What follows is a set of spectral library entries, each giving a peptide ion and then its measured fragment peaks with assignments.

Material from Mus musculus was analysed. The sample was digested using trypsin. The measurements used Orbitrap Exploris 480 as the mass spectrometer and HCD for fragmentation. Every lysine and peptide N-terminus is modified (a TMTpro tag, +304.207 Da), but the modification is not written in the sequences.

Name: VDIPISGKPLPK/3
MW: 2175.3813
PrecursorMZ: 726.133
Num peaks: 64
120.080 20
136.075 9
173.149 3
175.118 7
176.159 4
188.159 3
226.635 34
230.169 50
232.176 4
233.179 10
233.186 3
248.193 3
258.166 3
305.213 35 cleaved tag
376.287 3 a1
388.286 24
404.281 9 b1
405.313 4
418.298 4
422.287 7
450.317 3
451.318 100 y1
461.303 11
491.811 5
497.335 15
519.308 20 b2
534.356 3
543.320 3
548.372 25 y2
550.387 11
551.340 4
552.348 4
563.350 3
569.362 4
569.376 4
579.412 30
580.376 17
581.360 4
598.386 15
605.865 14
632.392 11 b3
636.433 6
649.383 12
654.457 11
691.926 4
696.470 12
697.472 14
705.926 8
708.473 22
709.470 26
741.442 11
758.508 12 y4
768.493 5
773.005 5 y9 2+
787.500 6 int(PISGK)
1008.134 4
1008.631 9
1012.109 5
1259.754 3
1295.723 3
1297.742 6
1383.875 3
1384.865 4
1856.118 3
Conf.: 99%